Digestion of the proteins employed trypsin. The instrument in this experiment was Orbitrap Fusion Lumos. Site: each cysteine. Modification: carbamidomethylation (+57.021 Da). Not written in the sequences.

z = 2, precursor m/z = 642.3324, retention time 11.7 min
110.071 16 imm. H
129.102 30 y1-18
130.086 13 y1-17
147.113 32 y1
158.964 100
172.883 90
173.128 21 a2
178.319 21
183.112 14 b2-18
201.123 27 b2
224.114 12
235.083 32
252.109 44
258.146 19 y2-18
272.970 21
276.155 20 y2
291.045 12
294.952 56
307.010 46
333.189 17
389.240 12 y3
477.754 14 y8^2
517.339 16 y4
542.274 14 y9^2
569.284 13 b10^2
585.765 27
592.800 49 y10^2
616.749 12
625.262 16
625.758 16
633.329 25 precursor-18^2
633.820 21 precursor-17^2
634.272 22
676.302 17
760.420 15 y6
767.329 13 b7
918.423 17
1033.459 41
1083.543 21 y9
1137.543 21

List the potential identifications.
#1 VTEGHQDKLEK [0.99]

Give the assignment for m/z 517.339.
m/z 517.339 is y4: the last 4 residues (KLEK), charge 1+.

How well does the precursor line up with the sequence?
m/z (calc) = 642.3331; error = -1.2 ppm.

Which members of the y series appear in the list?
y1, y2, y3, y4, y6, y8, y9 and y10.